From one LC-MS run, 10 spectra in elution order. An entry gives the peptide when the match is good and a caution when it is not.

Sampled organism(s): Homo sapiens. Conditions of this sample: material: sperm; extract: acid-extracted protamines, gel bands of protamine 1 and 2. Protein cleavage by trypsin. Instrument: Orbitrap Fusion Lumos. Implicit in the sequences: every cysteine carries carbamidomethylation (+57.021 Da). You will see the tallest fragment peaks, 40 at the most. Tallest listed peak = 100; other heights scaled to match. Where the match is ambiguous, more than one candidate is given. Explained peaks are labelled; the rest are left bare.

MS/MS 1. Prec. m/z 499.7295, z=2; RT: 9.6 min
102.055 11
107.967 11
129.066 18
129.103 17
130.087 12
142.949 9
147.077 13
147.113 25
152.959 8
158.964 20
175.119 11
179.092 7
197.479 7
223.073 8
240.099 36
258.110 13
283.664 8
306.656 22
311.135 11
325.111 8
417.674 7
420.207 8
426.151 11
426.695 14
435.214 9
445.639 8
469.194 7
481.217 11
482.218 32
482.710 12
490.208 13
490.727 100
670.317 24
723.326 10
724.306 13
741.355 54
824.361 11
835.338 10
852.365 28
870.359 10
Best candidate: unassigned
Neutral mass: 997.444 Da

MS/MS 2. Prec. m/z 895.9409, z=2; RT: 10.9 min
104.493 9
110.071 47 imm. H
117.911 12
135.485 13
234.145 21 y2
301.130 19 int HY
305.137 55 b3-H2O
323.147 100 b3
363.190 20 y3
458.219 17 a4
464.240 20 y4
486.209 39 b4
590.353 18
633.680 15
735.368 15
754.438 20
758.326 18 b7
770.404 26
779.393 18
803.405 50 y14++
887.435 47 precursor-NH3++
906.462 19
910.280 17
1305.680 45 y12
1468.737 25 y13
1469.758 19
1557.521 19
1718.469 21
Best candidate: GQHYSGQKGKQQTESK, 90%
Share of listed intensity explained: 69%
Organism: Homo sapiens
Neutral mass: 1789.867 Da
Order not fixed by the main ion series: G1-Q2, S5-Q7, K8-Q12, S15-K16

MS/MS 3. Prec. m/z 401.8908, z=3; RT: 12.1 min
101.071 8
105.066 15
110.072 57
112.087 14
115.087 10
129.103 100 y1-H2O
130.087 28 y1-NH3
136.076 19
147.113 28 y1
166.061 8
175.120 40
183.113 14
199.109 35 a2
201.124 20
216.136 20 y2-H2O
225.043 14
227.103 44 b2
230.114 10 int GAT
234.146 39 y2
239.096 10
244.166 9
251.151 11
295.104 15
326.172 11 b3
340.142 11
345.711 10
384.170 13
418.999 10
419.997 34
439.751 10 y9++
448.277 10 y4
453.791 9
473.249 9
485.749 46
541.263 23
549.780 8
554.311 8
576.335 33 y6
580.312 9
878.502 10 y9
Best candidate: PEVSSKGATISK, 99%
Share of listed intensity explained: 46%
Organism: Homo sapiens
Neutral mass: 1202.651 Da
Order not fixed by the main ion series: P1-E2, S4-K6, G7-A8, T9-I10

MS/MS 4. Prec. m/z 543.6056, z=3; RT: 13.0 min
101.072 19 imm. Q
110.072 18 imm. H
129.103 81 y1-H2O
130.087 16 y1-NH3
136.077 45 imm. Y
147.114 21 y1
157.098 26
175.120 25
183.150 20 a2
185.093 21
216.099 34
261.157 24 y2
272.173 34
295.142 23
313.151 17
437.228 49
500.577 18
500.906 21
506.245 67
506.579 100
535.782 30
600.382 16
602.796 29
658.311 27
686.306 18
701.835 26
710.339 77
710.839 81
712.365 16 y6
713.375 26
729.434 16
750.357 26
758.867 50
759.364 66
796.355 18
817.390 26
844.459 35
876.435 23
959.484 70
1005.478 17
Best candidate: IPSQAQEYGHKENK, 60%
Neutral mass: 1627.795 Da

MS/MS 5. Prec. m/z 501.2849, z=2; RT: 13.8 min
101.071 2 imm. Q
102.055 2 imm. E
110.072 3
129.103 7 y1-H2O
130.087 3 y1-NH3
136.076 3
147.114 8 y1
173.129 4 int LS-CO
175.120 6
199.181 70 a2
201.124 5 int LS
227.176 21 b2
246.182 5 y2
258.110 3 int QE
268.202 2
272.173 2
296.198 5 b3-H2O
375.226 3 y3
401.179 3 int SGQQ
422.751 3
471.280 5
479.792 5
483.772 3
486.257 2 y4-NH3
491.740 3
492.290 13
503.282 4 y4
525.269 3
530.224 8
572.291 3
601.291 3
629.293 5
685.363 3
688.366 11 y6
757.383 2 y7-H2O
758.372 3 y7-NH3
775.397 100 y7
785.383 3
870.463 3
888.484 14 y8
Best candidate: LLSGQQEVK, 99%
Share of listed intensity explained: 78%
Neutral mass: 1000.555 Da
Order not fixed by the main ion series: G4-Q5

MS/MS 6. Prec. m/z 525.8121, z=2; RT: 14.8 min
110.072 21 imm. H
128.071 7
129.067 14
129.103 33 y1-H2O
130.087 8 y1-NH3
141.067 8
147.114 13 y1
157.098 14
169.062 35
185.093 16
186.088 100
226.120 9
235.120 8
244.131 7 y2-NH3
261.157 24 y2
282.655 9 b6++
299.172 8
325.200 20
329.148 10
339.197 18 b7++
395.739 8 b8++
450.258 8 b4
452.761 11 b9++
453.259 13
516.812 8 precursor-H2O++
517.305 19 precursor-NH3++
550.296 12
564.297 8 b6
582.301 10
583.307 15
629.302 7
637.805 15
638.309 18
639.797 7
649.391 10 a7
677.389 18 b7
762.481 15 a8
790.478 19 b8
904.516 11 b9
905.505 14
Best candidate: RGVHGGILNK, 99%
Share of listed intensity explained: 43%
Organism: Homo sapiens
Neutral mass: 1049.610 Da
Order not fixed by the main ion series: R1-H4

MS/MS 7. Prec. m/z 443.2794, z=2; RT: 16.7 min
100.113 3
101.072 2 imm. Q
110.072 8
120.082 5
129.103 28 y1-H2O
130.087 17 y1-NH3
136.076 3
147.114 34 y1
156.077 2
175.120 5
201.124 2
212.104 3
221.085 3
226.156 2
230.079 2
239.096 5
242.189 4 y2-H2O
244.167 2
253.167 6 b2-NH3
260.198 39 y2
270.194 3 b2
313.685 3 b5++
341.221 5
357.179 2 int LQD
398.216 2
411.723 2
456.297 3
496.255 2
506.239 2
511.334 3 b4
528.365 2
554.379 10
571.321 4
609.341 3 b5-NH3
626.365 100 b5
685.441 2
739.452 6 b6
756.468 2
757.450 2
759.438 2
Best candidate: IRLQDIK, 90%
Share of listed intensity explained: 75%
Organism: Homo sapiens
Neutral mass: 884.544 Da
Order not fixed by the main ion series: I1-R2, L3-Q4

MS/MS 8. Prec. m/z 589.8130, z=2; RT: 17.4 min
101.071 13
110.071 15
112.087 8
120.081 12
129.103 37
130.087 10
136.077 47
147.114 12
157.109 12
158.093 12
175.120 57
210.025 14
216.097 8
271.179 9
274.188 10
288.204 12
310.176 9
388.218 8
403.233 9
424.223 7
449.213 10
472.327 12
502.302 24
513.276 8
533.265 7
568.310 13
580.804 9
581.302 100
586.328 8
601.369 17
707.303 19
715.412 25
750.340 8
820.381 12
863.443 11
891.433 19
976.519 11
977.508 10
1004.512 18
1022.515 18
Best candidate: none found
Neutral mass: 1177.611 Da

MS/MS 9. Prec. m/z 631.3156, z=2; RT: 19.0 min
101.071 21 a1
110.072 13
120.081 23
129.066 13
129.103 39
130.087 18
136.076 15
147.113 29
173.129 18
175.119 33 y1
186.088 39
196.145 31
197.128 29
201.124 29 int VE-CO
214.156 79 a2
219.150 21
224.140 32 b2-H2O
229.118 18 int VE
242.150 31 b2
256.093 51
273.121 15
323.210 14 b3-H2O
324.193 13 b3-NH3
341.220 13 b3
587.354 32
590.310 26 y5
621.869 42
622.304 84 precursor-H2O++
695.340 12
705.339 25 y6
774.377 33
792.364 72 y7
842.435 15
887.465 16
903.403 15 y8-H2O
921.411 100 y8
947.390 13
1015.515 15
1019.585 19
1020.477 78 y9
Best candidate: QLVESDMNGLR, 99%
Share of listed intensity explained: 55%
Neutral mass: 1260.617 Da
Order not fixed by the main ion series: Q1-L2, M7-L10

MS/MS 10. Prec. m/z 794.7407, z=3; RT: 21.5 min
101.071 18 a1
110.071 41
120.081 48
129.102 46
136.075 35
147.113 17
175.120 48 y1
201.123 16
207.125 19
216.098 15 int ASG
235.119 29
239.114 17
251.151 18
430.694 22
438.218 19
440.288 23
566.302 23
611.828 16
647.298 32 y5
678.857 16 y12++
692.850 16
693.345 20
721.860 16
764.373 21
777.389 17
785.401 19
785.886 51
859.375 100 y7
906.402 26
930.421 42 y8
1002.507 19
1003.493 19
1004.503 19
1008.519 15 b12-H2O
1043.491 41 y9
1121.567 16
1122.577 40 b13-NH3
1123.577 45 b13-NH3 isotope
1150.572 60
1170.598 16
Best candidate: QIASGPVATGGSITVLAPDSCQPR, 90%
Share of listed intensity explained: 36%
Neutral mass: 2381.200 Da
Order not fixed by the main ion series: Q1-S12, I13-V15, P18-D19, S20-P23